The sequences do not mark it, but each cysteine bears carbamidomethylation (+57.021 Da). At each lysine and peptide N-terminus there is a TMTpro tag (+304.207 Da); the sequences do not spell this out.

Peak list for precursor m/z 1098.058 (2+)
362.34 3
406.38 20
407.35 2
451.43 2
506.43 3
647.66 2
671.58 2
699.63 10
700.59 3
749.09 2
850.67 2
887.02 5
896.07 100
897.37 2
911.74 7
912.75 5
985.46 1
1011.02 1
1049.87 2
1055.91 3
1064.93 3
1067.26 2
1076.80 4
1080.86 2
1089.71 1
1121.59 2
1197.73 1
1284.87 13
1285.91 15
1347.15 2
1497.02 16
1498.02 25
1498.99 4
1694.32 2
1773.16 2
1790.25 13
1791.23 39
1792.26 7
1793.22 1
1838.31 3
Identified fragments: 1284.87: y(13), 1497.02: y(15), 749.09: y(15)++, 1790.25: y(18), 406.38: b(1), 699.63: b(4), 911.74: b(6), 1055.91: b(8), 850.67: y(8)-H2O, 407.35: b(1) 13C, 912.75: b(6) 13C
Possible peptides:
1. TPPVPDSGSANGSFFAPSR (90%)
Monoisotopic mass: 2194.0979 Da; Species: Homo sapiens

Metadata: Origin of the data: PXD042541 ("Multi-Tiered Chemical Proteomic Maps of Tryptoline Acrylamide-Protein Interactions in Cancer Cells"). Biological source: Homo sapiens. Enzyme: trypsin. Spectra were acquired by CID fragmentation. The fragment scans are low resolution (about ±0.5 m/z).